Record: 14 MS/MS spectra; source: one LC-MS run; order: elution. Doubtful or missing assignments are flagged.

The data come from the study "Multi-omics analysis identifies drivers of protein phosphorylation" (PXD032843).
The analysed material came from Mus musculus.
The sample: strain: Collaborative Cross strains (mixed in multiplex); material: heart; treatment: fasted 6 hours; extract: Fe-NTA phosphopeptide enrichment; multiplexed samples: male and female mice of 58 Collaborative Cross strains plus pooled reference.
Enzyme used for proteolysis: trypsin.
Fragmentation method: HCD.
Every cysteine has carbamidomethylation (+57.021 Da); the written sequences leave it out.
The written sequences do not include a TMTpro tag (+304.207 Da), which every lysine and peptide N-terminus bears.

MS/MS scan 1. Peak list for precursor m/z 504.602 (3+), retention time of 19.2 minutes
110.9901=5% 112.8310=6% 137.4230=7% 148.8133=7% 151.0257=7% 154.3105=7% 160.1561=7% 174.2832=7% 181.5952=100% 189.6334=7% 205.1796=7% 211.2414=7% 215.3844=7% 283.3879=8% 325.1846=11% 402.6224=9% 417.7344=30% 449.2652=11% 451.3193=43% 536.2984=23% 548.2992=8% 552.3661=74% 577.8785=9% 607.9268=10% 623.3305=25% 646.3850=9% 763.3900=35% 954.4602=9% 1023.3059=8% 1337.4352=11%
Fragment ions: 451.3193 = y1 +K | 552.3661 = y2 +T | 449.2652 = b2 +GS | 536.2984 = b3 +S | 623.3305 = b4 +S | 763.3900 = b6-H3PO4
Possible peptides: {"GSSSAS(+79.97)VTK": "very high"}
Theoretical neutral mass: 1510.7889 Da; Explained intensity: 41%; Measured neutral mass: 1510.784 Da

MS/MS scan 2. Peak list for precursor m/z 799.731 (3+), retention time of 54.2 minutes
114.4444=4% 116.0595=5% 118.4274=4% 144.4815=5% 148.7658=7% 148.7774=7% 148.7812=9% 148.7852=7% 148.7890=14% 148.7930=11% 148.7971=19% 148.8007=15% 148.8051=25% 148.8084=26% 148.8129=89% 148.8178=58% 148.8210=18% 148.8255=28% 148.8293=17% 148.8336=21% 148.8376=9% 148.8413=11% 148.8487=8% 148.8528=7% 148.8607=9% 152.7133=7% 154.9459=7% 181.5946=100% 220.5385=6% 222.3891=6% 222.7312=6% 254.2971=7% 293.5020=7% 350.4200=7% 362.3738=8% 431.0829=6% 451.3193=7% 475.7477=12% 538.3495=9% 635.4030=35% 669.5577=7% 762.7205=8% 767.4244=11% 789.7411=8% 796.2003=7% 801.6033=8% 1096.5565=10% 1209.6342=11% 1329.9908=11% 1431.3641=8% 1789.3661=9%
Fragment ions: 451.3193 = y1 +K | 538.3495 = y2 +S | 635.4030 = y3 +P | 767.4244 = b4 | 1096.5565 = b8 | 1209.6342 = b9 +L
Possible peptides: {"VYAENSAGLSS(+79.97)PSDPSK": "low", "VYAENSAGLSSPS(+79.97)DPSK": "very low", "VYAENSAGLS(+79.97)SPSDPSK": "very low"}
Positional isomers that this scan does not fully resolve.
Protein match: Titin (Ttn, A2ASS6); Protein positions: 29620-29636; Measured neutral mass: 2396.171 Da

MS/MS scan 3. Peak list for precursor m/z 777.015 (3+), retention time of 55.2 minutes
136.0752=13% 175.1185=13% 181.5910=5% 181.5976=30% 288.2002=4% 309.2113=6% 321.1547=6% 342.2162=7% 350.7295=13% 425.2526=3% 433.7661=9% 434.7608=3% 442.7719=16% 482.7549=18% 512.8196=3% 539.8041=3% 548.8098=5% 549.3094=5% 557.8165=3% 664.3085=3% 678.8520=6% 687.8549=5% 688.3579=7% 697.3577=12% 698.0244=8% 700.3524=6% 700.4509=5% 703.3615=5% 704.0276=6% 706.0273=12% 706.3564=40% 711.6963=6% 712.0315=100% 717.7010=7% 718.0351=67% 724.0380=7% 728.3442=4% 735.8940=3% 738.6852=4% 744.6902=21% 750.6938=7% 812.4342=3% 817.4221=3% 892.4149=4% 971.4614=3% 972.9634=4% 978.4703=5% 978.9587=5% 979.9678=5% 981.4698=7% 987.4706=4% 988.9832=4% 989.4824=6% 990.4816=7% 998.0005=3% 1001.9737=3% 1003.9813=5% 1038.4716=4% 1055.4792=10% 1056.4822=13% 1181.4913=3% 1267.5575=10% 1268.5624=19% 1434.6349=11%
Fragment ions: 175.1185 = y1 +R | 664.3085 = y4 +YYY | 892.4149 = y6 +DL | 1055.4792 = y7 +Y | 1267.5575 = y9 +PD | 309.2113 = b2 2+ +RR | 321.1547 = y2-NH3 | 700.4509 = b3-H3PO4 | 350.7295 = b3-H3PO4 2+ | 482.7549 = b5-H3PO4 2+ | 136.0752 = immonium Y | 1056.4822 = y7 iso1
Possible peptides: {"RRT(+79.97)PS(+79.97)PDYDLYYYR": "high"}
Theoretical neutral mass: 2328.0302 Da; Explained intensity: 18%; Protein match: Titin (Ttn, A2ASS6); Protein positions: 33857-33870; Measured neutral mass: 2328.023 Da

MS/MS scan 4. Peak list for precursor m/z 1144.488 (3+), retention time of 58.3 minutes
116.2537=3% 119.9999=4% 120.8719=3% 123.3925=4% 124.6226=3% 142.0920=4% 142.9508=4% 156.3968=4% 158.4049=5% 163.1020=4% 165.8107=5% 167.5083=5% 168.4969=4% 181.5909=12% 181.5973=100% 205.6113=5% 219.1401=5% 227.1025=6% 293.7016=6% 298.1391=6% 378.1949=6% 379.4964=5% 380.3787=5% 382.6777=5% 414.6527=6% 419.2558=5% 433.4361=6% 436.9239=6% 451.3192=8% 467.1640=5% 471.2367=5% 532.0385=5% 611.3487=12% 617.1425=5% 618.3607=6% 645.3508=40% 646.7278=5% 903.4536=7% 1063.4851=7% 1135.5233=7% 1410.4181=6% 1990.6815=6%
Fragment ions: 451.3192 = y1 +K | 611.3487 = y2 +C | 903.4536 = y4 +YE | 1063.4851 = y5 +C | 419.2558 = b2 +GG | 645.3508 = b4 +PE | 298.1391 = internal-PEA
Possible peptides: {"GGPEPPASSEM(+15.99)DDNSLS(+79.97)PEACYECK": "low", "GGPEPPAS(+79.97)SEM(+15.99)DDNSLSPEACYECK": "very low", "GGPEPPASSEM(+15.99)DDNS(+79.97)LSPEACYECK": "very low", "GGPEPPASS(+79.97)EM(+15.99)DDNSLSPEACYECK": "very low"}
Positional isomers that this scan does not fully resolve.
Protein match: Fibrillin-1 (Fbn1, Q61554); Protein positions: 2697-2721; Measured neutral mass: 3430.442 Da

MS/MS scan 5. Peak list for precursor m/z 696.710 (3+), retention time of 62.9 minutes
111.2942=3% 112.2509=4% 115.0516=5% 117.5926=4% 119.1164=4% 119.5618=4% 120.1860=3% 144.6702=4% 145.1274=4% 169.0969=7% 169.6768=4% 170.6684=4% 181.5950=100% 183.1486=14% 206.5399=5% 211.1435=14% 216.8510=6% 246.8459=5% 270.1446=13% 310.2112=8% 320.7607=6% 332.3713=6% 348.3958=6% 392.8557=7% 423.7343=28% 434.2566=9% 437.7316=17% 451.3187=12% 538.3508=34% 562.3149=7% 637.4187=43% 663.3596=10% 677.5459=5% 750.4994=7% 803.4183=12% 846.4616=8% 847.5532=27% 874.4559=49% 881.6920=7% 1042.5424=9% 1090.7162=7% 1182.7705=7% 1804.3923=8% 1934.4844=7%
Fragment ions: 451.3187 = y1 +K | 538.3508 = y2 +S | 637.4187 = y3 +V | 750.4994 = y4 +L | 847.5532 = y5 +P | 434.2566 = b1 +E | 562.3149 = b2 +Q | 663.3596 = b3 +T | 310.2112 = y3-H2O 2+ | 803.4183 = b5-H3PO4 | 874.4559 = b6-H3PO4 | 1042.5424 = b8-H3PO4 | 169.0969 = internal-AP | 183.1486 = internal-PL-CO | 211.1435 = internal-PL | 270.1446 = internal-PAT
Possible peptides: {"EQTAS(+79.97)APATPLVSK": "high"}
Theoretical neutral mass: 2087.1161 Da; Explained intensity: 50%; Protein match: Cordon-bleu protein-like 1 (Cobll1, Q3UMF0); Protein positions: 296-309; Measured neutral mass: 2087.108 Da

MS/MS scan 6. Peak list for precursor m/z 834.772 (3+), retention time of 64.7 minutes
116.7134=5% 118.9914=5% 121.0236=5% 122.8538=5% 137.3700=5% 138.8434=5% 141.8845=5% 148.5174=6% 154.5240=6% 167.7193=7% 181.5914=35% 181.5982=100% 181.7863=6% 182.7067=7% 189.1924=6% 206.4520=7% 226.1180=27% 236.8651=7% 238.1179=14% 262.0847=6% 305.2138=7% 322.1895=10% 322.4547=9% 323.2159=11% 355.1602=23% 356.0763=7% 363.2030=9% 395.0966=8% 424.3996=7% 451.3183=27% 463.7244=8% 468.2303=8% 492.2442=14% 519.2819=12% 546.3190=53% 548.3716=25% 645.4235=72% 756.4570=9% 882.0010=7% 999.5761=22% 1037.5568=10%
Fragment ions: 451.3183 = y1 +K | 548.3716 = y2 +P | 645.4235 = y3 +P | 323.2159 = y3 2+ | 999.5761 = y6 +PQE | 756.4570 = y4-H2O | 546.3190 = b3-H3PO4 | 1037.5568 = b8-H3PO4 | 355.1602 = internal-PQE | 363.2030 = internal-PPPA | 492.2442 = internal-PPPAE | 305.2138 = tag ion
Possible peptides: {"SAT(+79.97)PPPAEPASLPQEPPK": "moderate", "S(+79.97)ATPPPAEPASLPQEPPK": "very low"}
Positional isomers that this scan does not fully resolve.
Protein match: Ras GTPase-activating protein-binding protein 2 (G3bp2, P97379); Protein positions: 225-242; Measured neutral mass: 2501.294 Da

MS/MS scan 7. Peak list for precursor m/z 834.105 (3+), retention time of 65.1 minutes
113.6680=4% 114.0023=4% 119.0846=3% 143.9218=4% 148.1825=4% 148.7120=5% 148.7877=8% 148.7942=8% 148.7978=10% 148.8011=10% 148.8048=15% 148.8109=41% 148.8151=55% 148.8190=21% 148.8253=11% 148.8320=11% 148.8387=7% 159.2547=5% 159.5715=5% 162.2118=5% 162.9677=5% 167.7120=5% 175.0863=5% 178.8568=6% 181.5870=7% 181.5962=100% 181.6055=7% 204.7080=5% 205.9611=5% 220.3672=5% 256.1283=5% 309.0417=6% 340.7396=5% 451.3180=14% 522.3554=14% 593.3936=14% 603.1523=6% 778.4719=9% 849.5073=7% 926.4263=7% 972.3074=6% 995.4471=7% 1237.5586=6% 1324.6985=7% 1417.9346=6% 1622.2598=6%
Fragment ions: 451.3180 = y1 +K | 522.3554 = y2 +A | 593.3936 = y3 +A | 778.4719 = y5 +GQ | 849.5073 = y6 +A | 926.4263 = b6 | 995.4471 = b7-H2O
Possible peptides: {"QSS(+79.97)APASPAASAAGLAGQAAK": "low", "QS(+79.97)SAPASPAASAAGLAGQAAK": "very low"}
Positional isomers that this scan does not fully resolve.
Protein match: Calcium/calmodulin-dependent protein kinase II gamma (Camk2g, A0A286YCW8); Protein positions: 87-107; Measured neutral mass: 2499.293 Da

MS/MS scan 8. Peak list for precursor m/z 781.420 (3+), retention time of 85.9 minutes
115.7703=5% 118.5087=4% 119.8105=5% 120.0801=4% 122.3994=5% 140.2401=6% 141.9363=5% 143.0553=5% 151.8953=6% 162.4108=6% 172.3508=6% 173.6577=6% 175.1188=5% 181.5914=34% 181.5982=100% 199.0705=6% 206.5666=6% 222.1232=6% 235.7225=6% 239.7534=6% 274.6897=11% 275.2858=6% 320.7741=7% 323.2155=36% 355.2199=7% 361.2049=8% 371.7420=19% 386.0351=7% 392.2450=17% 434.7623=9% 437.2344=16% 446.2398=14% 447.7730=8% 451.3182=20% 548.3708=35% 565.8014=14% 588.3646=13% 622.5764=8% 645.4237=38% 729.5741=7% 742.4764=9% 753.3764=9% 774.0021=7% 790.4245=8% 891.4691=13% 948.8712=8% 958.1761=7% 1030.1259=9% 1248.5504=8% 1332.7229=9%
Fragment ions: 451.3182 = y1 +K | 548.3708 = y2 +P | 274.6897 = y2 2+ | 645.4237 = y3 +P | 323.2155 = y3 2+ | 742.4764 = y4 +P | 371.7420 = y4 2+ | 392.2450 = b1 +S | 588.3646 = b3 +PV | 790.4245 = b5 +SD | 891.4691 = b6 +T | 1332.7229 = b11 | 446.2398 = y5-H2O 2+
Possible peptides: {"SPVSDTLSGALTS(+79.97)PPPK": "low", "SPVSDTLS(+79.97)GALTSPPPK": "low", "SPVSDTLSGALT(+79.97)SPPPK": "very low"}
Positional isomers that this scan does not fully resolve.
Protein match: Nascent polypeptide-associated complex subunit alpha, muscle-specific form (Naca, P70670); Protein positions: 951-967; Measured neutral mass: 2341.238 Da

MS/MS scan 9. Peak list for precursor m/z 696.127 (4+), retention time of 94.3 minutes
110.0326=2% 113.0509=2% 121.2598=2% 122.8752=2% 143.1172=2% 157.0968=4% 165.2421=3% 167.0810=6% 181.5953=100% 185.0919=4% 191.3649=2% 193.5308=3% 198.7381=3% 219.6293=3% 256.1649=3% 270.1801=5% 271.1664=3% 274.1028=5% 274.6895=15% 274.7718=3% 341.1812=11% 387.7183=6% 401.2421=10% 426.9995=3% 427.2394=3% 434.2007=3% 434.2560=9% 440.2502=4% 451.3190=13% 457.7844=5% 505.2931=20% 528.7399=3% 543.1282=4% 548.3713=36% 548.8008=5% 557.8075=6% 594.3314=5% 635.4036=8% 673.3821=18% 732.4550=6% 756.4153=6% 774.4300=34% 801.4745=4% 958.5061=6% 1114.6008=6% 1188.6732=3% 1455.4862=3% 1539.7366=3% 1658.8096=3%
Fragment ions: 451.3190 = y1 +K | 548.3713 = y2 +P | 274.6895 = y2 2+ | 635.4036 = y3 +S | 732.4550 = y4 +P | 434.2560 = b1 +E | 505.2931 = b2 +A | 673.3821 = b4 +PA | 774.4300 = b5 +T | 958.5061 = b7 +PS | 1114.6008 = b9 +VG | 801.4745 = y5-H3PO4 | 401.2421 = y5-H3PO4 2+ | 457.7844 = y6-H3PO4 2+ | 594.3314 = y9-H3PO4 2+ | 756.4153 = b5-H2O | 157.0968 = internal-VG | 167.0810 = internal-PS-H2O | 185.0919 = internal-PS | 256.1649 = internal-VGV | 270.1801 = internal-GVI | 274.1028 = internal-SGE | 341.1812 = internal-APAT | 440.2502 = internal-PSVGV
Possible peptides: {"EAPATPSVGVIAVSGEIS(+79.97)PSPK": "very high"}
Theoretical neutral mass: 2780.4858 Da; Explained intensity: 58%; Protein match: Nascent polypeptide-associated complex subunit alpha, muscle-specific form (Naca, P70670); Protein positions: 1189-1210; Measured neutral mass: 2780.479 Da

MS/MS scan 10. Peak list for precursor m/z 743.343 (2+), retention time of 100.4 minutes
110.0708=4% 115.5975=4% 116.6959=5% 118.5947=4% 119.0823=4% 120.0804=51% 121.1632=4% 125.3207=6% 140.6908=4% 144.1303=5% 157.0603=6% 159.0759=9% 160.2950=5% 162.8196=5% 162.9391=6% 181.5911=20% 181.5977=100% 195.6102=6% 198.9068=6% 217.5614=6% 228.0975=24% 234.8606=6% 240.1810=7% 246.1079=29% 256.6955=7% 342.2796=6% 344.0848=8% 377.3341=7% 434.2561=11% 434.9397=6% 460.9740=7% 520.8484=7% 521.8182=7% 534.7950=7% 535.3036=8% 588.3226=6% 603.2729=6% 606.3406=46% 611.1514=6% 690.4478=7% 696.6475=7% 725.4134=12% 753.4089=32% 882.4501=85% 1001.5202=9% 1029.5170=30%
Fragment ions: 344.0848 = y3 +S(+79.97)SA | 434.2561 = b1 +E | 535.3036 = b2 +T | 606.3406 = b3 +A | 753.4089 = b4 +F | 882.4501 = b5 +E | 1029.5170 = b6 +F | 159.0759 = y2-H2O | 246.1079 = y3-H3PO4 | 725.4134 = a4 | 1001.5202 = a6 | 120.0804 = immonium F
Possible peptides: {"ETAFEFLS(+79.97)SA": "moderate", "ETAFEFLSS(+79.97)A": "very low"}
Positional isomers that this scan does not fully resolve.
Protein match: Malate dehydrogenase, cytoplasmic (Mdh1, P14152); Protein positions: 325-334; Measured neutral mass: 1484.671 Da

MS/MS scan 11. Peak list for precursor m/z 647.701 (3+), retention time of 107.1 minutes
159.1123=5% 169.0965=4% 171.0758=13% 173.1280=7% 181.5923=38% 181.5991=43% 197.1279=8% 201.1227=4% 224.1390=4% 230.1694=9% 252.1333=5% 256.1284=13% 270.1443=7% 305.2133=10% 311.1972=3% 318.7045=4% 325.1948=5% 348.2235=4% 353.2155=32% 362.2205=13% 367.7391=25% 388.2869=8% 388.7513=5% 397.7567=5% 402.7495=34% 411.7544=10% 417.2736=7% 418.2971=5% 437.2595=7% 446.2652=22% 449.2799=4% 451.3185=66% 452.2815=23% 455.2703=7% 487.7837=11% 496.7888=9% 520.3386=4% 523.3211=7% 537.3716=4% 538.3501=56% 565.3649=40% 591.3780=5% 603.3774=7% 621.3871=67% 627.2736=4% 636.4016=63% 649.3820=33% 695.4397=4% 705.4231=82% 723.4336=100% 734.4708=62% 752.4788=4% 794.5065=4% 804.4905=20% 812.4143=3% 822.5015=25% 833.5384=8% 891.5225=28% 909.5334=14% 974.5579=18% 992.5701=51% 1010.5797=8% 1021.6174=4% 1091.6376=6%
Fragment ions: 451.3185 = y1 +K | 538.3501 = y2 +S | 452.2815 = b1 +F | 565.3649 = b2 +L | 636.4016 = b3 +A | 723.4336 = b4 +S | 822.5015 = b5 +V | 909.5334 = b6 +S | 1010.5797 = b7 +T | 520.3386 = y2-H2O | 621.3871 = y3-H3PO4 | 311.1972 = y3-H3PO4 2+ | 734.4708 = y4-H3PO4 | 367.7391 = y4-H3PO4 2+ | 833.5384 = y5-H3PO4 | 417.2736 = y5-H3PO4 2+ | 1021.6174 = y7-H3PO4 | 705.4231 = b4-H2O | 804.4905 = b5-H2O | 891.5225 = b6-H2O | 992.5701 = b7-H2O | 1091.6376 = b8-H2O | 537.3716 = a2 | 695.4397 = a4 | 794.5065 = a5 | 173.1280 = internal-TV-CO | 201.1227 = internal-TV | 305.2133 = tag ion
Possible peptides: {"FLASVSTVLT(+79.97)SK": "low", "FIASVSTVLT(+79.97)SK": "low"}
These differ only by I and L, which have the same mass.
Measured neutral mass: 1940.081 Da

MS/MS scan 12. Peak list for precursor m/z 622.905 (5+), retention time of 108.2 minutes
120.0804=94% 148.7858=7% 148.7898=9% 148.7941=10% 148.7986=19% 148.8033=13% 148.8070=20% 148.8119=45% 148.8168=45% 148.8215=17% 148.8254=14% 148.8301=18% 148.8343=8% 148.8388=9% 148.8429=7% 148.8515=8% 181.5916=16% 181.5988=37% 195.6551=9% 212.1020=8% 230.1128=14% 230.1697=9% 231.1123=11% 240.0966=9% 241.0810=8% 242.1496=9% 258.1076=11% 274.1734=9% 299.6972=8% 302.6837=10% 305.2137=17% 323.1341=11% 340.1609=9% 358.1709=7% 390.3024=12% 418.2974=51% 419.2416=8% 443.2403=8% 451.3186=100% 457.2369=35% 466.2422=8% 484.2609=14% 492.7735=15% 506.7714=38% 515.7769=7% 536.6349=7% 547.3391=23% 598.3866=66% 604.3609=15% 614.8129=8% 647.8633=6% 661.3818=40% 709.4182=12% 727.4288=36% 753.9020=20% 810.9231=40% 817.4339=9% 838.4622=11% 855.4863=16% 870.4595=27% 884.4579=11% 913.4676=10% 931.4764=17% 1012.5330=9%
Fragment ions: 451.3186 = y1 +K | 598.3866 = y2 +F | 299.6972 = y2 2+ | 727.4288 = y3 +E | 855.4863 = y4 +Q | 418.2974 = b1 +I | 547.3391 = b2 +E | 604.3609 = b3 +G | 661.3818 = b4 +G | 709.4182 = y3-H2O | 838.4622 = y4-NH3 | 419.2416 = y4-H2O 2+ | 817.4339 = b6-H3PO4 | 931.4764 = b7-H3PO4 | 390.3024 = a1 | 212.1020 = internal-QT-H2O | 230.1128 = internal-QT | 240.0966 = internal-EQ-H2O | 242.1496 = internal-QI | 258.1076 = internal-EQ | 340.1609 = internal-QTQ-H2O | 358.1709 = internal-QTQ | 120.0804 = immonium F | 305.2137 = tag ion
Possible peptides: {"IEGGS(+79.97)SNVFSM(+15.99)FEQTQIQEFK": "low", "IEGGSS(+79.97)NVFSM(+15.99)FEQTQIQEFK": "low"}
Positional isomers that this scan does not fully resolve.
Measured neutral mass: 3109.489 Da

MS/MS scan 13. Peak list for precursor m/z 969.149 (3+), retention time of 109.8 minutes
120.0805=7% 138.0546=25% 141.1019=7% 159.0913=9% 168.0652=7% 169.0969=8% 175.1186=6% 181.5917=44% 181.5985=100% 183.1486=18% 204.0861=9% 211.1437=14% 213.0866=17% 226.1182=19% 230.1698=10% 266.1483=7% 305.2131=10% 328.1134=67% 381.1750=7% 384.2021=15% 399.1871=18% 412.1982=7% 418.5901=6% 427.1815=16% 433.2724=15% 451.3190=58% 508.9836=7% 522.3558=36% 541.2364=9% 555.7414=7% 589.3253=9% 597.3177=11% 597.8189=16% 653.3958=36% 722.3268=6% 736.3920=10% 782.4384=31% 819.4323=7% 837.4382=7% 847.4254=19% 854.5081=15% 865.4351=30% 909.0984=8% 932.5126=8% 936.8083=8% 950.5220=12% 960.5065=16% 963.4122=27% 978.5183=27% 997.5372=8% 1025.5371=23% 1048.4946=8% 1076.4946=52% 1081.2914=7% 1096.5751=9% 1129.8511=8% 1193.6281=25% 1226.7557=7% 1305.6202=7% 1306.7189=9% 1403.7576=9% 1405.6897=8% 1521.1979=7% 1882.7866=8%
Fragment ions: 451.3190 = y1 +K | 522.3558 = y2 +A | 653.3958 = y3 +M | 782.4384 = y4 +E | 1025.5371 = y6 +GW | 1096.5751 = y7 +A | 1193.6281 = y8 +P | 597.3177 = y8 2+ | 1306.7189 = y9 +L | 1403.7576 = y10 +P | 433.2724 = b1 +Q | 963.4122 = b5 | 1076.4946 = b6 +I | 589.3253 = b3-H3PO4 | 736.3920 = b4-H3PO4 | 865.4351 = b5-H3PO4 | 978.5183 = b6-H3PO4 | 1305.6202 = b9-H3PO4 | 1048.4946 = a6 | 141.1019 = internal-PA-CO | 169.0969 = internal-PA | 183.1486 = internal-IP-CO | 211.1437 = internal-IP | 213.0866 = internal-PD | 226.1182 = internal-PAG | 328.1134 = internal-PDD | 412.1982 = internal-PAGW | 427.1815 = internal-PDDV | 541.2364 = internal-PAGWE | 120.0805 = immonium F | 159.0913 = immonium W | 305.2131 = tag ion
Possible peptides: {"QSS(+79.97)FEIPDDVPLPAGWEMAK": "low", "QS(+79.97)SFEIPDDVPLPAGWEMAK": "low"}
Positional isomers that this scan does not fully resolve.
Protein match: Transcriptional coactivator YAP1 (Yap1, P46938); Protein positions: 147-166; Measured neutral mass: 2904.425 Da

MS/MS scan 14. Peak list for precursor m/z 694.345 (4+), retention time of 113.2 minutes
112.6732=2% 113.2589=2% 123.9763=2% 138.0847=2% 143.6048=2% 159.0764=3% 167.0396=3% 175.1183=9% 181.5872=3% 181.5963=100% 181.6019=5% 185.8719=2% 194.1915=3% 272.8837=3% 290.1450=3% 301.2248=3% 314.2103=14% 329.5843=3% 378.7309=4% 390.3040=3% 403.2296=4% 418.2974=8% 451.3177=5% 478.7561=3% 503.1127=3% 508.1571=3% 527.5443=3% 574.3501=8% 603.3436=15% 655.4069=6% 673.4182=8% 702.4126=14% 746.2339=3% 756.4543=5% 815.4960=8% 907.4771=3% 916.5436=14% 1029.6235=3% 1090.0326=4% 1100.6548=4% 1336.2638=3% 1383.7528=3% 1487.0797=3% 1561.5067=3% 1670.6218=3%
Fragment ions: 175.1183 = y1 +R | 290.1450 = y2 +D | 403.2296 = y3 +L | 603.3436 = y5 +TV | 702.4126 = y6 +V | 815.4960 = y7 +I | 916.5436 = y8 +T | 1029.6235 = y9 +L | 1100.6548 = y10 +A | 418.2974 = b1 +L | 574.3501 = b3-H3PO4 | 673.4182 = b4-H3PO4 | 390.3040 = a1
Possible peptides: {"LSS(+79.97)VTEDEDQDAALTIVTVLDR": "low", "LS(+79.97)SVTEDEDQDAALTIVTVLDR": "low"}
Positional isomers that this scan does not fully resolve.
Protein match: Caveolae-associated protein 4 (Cavin4, A2AMM0); Protein positions: 18-39; Measured neutral mass: 2773.351 Da